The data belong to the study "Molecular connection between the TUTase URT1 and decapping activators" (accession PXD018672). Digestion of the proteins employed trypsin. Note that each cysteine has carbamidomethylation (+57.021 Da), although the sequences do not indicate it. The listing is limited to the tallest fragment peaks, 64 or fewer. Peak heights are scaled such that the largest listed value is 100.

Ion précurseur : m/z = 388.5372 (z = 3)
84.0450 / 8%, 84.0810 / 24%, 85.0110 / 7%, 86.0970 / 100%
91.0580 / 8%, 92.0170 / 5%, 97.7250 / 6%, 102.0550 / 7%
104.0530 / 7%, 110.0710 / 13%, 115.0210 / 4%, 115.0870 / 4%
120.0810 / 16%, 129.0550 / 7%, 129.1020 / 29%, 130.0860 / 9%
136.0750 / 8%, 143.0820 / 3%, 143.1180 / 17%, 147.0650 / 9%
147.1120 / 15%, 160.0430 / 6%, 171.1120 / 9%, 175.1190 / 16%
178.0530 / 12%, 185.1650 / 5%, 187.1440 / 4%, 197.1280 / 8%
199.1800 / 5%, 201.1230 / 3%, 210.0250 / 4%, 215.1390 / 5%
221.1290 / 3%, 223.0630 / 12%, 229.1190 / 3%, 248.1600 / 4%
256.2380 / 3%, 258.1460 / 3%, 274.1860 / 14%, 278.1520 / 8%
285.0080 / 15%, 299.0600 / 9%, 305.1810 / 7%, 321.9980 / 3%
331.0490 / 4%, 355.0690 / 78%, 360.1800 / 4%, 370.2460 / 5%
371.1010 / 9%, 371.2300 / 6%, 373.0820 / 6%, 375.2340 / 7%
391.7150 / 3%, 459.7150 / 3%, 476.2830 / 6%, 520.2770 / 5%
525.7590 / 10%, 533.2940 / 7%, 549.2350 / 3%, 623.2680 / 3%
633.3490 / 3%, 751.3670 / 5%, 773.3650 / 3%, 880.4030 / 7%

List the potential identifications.
IGLEKESEMK, probability 0.99

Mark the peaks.
mz,ion
147.1120,y1
278.1520,y2
623.2680,y5
751.3670,y6
880.4030,y7
525.7590,y9++
171.1120,b2
129.1020,y1-H2O
130.0860,y1-NH3
143.1180,a2
371.2300,internal LEK
84.0450,E-H2O immonium
84.0810,K-NH3 immonium
86.0970,L/I immonium
102.0550,E immonium
104.0530,M immonium